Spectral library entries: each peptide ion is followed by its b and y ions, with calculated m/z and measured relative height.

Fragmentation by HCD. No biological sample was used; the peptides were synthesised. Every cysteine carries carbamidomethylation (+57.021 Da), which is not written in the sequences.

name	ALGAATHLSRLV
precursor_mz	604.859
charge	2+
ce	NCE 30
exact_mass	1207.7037
m/z         intensité % attribution
185.13      21          b2
231.17      3           y2
242.15      33          b3
313.19      21          b4
362.73      16          y6^2
384.22      9           b5
387.27      7           y3
413.25      19          y7^2
448.77      21          y8^2
474.30      33          y4
484.29      17          y9^2
485.27      6           b6
489.78      31          b10^2
512.80      100         y10^2
546.32      26          b11^2
569.34      31          y11^2
587.39      32          y5
622.33      11          b7
724.45      53          y6
735.41      10          b8
822.45      3           b9
825.49      46          y7
896.53      38          y8
967.57      7           y9
978.55      1           b10
1024.59     49          y10

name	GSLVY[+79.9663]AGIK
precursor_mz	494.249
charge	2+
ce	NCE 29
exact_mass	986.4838
m/z         intensité % attribution
145.06      6           b2
147.11      5           y1
258.14      13          b3
260.20      3           y2
317.22      6           y3
357.21      3           b4
365.68      6           y6^2
388.26      11          y4
422.22      32          y7^2
465.74      1           y8^2
631.29      90          y5
730.35      100         y6
843.44      21          y7

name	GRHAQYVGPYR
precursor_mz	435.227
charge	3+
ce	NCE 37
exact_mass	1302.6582
m/z         intensité % attribution
175.12      24          y1
176.10      8           b3^2
211.62      6           b4^2
214.13      15          b2
218.12      7           y3^2
246.63      1           y4^2
275.65      39          b5^2
338.18      11          y2
351.19      31          b3
357.18      5           b6^2
422.23      36          b4
435.24      21          y3
492.26      100         y4
550.28      58          b5
591.32      36          y5
713.35      13          b6
754.39      18          y6
882.45      2           y7

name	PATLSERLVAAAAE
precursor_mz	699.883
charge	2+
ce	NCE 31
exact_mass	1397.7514
m/z         intensité % attribution
148.06      49          y1
169.10      43          b2
219.10      60          y2
270.14      29          b3
290.13      11          y3
361.17      6           y4
378.21      8           b7^2
383.23      7           b4
432.21      4           y5
434.75      32          b8^2
484.28      37          b9^2
519.80      100         b10^2
555.32      89          b11^2
590.84      26          b12^2
626.36      3           b13^2
755.40      8           b7
800.46      5           y8
868.49      12          b8
929.51      6           y9
967.56      30          b9
1016.54     31          y10
1038.59     33          b10
1109.63     42          b11
1129.62     15          y11
1180.67     44          b12
1230.67     34          y12
1251.71     12          b13
1301.71     15          y13

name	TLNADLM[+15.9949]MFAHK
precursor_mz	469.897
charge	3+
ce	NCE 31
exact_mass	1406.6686
m/z         intensité % attribution
147.11      56          y1
215.14      88          b2
284.17      79          y2
329.18      12          b3
355.21      52          y3
390.68      16          y6^2
400.22      5           b4
447.22      42          y7^2
502.28      53          y4
504.74      26          y8^2
540.25      34          y9^2
597.28      38          y10^2
628.33      8           b6
633.32      100         y5
653.82      5           y11^2
780.35      81          y6
893.44      38          y7
1008.46     68          y8
1079.50     12          y9

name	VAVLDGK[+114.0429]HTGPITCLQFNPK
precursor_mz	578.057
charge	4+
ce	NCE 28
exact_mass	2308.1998
m/z         intensité % attribution
147.11      12          y1
171.11      62          b2
244.17      33          y2
270.18      30          b3
358.21      16          y3
373.71      9           y6^2
453.73      9           y7^2
468.59      9           b13^3
504.25      13          y8^2
505.28      58          y4
518.28      8           b9^2
559.63      8           b15^3
633.34      100         y5
642.99      7           y16^3
651.86      15          b12^2
680.68      10          y17^3
688.36      9           y12^2
702.39      47          b13^2
737.38      26          y19^3
746.42      62          y6
906.45      43          y7
963.98      13          y16^2
1007.50     14          y8
1033.53     11          b18^2

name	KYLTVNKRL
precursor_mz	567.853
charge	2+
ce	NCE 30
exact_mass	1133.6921
m/z         intensité % attribution
288.20      3           y2
292.17      11          b2
365.73      5           y6^2
405.25      11          b3
422.27      11          y7^2
502.31      8           b8^2
503.81      31          y8^2
506.30      3           b4
530.34      15          y4
629.41      20          y5
730.46      72          y6
843.54      100         y7
1006.60     69          y8

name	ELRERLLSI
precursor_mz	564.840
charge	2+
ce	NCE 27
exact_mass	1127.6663
m/z         intensité % attribution
132.10      5           y1
219.13      19          y2
342.69      4           b5^2
399.24      5           b3
443.78      9           y7^2
455.78      6           b7^2
499.29      17          b8^2
500.32      100         y8^2
601.40      5           y5
730.45      4           y6

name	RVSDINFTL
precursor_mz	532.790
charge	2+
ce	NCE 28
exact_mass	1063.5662
m/z         intensité % attribution
132.10      14          y1
233.15      37          y2
256.18      1           b2
286.16      3           b5^2
343.19      6           b6^2
380.22      2           y3
416.72      6           b7^2
458.24      30          b4
467.24      14          b8^2
571.32      23          b5
685.36      100         b6
832.43      63          b7
933.48      13          b8

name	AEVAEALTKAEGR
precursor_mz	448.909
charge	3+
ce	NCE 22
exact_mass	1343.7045
m/z         intensité % attribution
201.09      26          b2
232.14      1           y2
300.16      4           b3
423.25      5           y8^2
432.22      2           y4
487.77      8           y9^2
523.29      43          y10^2
572.82      100         y11^2
637.34      7           y12^2
661.36      2           y6